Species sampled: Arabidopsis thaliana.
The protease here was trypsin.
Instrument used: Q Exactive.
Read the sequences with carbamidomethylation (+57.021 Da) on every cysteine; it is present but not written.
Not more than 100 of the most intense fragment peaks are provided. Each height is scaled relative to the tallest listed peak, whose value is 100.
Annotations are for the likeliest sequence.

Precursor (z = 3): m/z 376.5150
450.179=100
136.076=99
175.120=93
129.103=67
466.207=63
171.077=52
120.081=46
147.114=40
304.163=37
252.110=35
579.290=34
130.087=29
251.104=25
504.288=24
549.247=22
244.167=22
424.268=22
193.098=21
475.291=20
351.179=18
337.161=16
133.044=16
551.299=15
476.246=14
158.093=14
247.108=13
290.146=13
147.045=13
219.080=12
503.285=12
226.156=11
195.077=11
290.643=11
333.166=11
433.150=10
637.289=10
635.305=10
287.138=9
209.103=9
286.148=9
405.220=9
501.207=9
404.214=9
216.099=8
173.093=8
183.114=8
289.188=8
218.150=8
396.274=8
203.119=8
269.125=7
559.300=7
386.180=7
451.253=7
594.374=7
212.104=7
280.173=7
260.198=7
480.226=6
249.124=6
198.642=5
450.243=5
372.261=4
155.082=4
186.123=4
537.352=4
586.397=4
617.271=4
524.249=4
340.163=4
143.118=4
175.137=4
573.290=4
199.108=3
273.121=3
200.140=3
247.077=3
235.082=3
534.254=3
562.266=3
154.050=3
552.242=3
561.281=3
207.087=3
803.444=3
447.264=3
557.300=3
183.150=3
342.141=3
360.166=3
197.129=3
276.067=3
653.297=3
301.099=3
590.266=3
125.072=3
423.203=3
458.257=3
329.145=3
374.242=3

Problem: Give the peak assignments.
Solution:
| m/z | ion |
|---|---|
| 175.120 | y(1) +R |
| 290.146 | y(2) +D |
| 450.179 | y(3) +C |
| 549.247 | y(4) +V |
| 252.110 | b(2) +HN |
| 351.179 | b(3) +V |
| 466.207 | b(4) +D |
| 579.290 | b(5) +L |
| 158.093 | y(1)-NH3 |
| 273.121 | y(2)-NH3 |
| 433.150 | y(3)-NH3 |
| 235.082 | b(2)-NH3 |
| 333.166 | b(3)-H2O |
| 561.281 | b(5)-H2O |
| 562.266 | b(5)-NH3 |
| 551.299 | a(5) |
| 329.145 | int. NVD |
| 133.044 | immonium C(cam) |

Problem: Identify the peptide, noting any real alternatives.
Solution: HNVDLVCDR (confidence 99%)

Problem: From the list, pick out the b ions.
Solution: b2, b3, b4 and b5.

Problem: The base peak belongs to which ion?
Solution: m/z 450.179: y(3), the last 3 residues (CDR), charge 1+.